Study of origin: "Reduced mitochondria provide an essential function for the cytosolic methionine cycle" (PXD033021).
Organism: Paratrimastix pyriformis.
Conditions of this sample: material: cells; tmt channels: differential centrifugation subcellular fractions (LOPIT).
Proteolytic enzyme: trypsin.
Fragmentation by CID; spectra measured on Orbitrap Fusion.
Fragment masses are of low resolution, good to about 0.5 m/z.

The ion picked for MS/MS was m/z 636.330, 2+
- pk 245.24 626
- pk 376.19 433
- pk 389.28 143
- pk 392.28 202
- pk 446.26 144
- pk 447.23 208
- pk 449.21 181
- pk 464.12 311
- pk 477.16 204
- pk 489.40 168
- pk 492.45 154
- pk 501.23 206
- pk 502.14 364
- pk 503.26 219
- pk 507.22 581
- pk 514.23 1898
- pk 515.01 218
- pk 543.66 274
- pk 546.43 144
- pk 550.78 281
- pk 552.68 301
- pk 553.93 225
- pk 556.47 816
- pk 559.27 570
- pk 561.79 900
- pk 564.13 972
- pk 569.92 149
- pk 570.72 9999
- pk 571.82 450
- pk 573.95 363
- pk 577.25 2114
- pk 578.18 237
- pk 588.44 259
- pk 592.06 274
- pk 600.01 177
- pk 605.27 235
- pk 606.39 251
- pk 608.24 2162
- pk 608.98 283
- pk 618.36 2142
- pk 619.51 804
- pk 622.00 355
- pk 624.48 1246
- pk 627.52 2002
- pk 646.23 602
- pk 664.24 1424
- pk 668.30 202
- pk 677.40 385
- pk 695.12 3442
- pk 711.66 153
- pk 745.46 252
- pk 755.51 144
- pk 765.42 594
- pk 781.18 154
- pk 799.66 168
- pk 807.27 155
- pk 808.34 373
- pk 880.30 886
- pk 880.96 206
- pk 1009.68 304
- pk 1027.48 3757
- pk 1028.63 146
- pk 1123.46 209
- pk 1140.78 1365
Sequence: QSTFLSTDFLL - 0.99
PTMs: none
Chemical formula: C59H90N12O19
Calculated mass: 1270.6445 Da
Matched intensity: 45%
Residues the ladder does not order: Q1-F4
What each peak is: 245.24 (y2) | 392.28 (y3) | 507.22 (y4) | 608.24 (y5) | 695.12 (y6) | 808.34 (y7) | 464.12 (b4) | 577.25 (b5) | 664.24 (b6) | 765.42 (b7) | 880.30 (b8) | 1027.48 (b9) | 1140.78 (b10) | 677.40 (y6-H2O) | 447.23 (b4-NH3) | 559.27 (b5-H2O) | 646.23 (b6-H2O) | 1123.46 (b10-NH3) | 627.52 (precursor-H2O 2+) | 578.18 (b5 isotope) | 1028.63 (b9 isotope)